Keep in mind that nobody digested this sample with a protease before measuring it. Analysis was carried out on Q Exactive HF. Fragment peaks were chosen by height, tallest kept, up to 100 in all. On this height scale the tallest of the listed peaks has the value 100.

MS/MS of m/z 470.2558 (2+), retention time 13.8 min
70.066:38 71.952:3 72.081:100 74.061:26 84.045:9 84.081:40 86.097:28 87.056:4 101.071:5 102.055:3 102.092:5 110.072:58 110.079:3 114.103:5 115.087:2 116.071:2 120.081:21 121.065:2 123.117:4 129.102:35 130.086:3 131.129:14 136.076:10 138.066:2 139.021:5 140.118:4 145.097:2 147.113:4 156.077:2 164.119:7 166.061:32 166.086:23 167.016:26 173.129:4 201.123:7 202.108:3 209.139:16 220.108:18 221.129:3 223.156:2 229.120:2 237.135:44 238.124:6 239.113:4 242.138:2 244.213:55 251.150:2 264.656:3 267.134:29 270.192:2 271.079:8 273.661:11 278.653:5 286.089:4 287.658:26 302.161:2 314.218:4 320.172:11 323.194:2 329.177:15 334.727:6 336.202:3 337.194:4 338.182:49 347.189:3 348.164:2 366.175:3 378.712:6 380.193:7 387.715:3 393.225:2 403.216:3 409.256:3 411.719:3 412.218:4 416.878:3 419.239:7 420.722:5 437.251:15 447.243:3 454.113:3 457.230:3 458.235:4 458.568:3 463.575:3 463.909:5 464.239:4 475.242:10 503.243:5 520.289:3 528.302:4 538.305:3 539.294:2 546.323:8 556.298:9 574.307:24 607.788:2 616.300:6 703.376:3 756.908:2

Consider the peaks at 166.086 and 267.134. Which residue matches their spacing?
The step is 101.048; threonine (T) has residue mass 101.048 and matches it.

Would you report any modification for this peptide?
The answer is no.

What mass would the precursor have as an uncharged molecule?
A neutral mass of 938.497 Da follows from (m/z − 1.00728) × 2.

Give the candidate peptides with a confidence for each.
* VHTVHVTF, probability 99%

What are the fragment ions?
166.086 (y1), 267.134 (y2), 703.376 (y6), 420.722 (y7(2+)), 237.135 (b2), 338.182 (b3), 437.251 (b4), 574.307 (b5), 287.658 (b5(2+)), 337.194 (b6(2+)), 387.715 (b7(2+)), 411.719 (y7-18(2+)), 320.172 (b3-18), 419.239 (b4-18), 556.298 (b5-18), 278.653 (b5-18(2+)), 378.712 (b7-18(2+)), 209.139 (a2), 409.256 (a4), 173.129 (internal TV-28), 201.123 (internal TV), 239.113 (internal HT), 336.202 (internal VHV), 475.242 (internal HTVH), 72.081 (immonium V), 74.061 (immonium T), 110.072 (immonium H), 120.081 (immonium F)

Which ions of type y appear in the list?
y1, y2, y6 and y7.

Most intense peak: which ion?
m/z 72.081 corresponds to immonium V, i.e. the immonium ion of valine.

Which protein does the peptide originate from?
Filamin-A (FLNA, P21333), residues 453 to 460.